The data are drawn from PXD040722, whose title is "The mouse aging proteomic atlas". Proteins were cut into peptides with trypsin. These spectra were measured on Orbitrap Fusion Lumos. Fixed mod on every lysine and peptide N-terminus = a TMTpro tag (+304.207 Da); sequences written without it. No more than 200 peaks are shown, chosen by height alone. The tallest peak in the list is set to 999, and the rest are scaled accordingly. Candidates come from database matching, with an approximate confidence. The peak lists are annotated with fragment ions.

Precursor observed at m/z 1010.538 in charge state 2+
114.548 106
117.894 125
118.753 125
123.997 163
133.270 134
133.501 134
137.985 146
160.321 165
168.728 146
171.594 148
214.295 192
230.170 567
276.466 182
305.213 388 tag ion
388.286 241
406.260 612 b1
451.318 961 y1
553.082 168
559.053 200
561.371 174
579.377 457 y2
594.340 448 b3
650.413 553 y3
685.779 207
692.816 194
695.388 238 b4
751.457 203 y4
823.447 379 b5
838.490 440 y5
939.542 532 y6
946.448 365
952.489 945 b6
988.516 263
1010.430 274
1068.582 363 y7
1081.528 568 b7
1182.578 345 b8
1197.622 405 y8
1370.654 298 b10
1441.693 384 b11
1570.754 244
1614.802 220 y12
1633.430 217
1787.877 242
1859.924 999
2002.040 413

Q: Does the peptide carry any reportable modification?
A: No, nothing to report.

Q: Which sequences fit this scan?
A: TSTTQEETSTAQK, almost certain

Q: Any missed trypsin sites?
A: Zero missed sites.

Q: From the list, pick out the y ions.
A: y1, y2, y3, y4, y5, y6, y7, y8 and y12.

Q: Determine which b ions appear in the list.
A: b1, b3, b4, b5, b6, b7, b8, b10 and b11.

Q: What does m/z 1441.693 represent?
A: m/z 1441.693 is due to b11, that is, the first 11 residues (TSTTQEETSTA), charge 1+.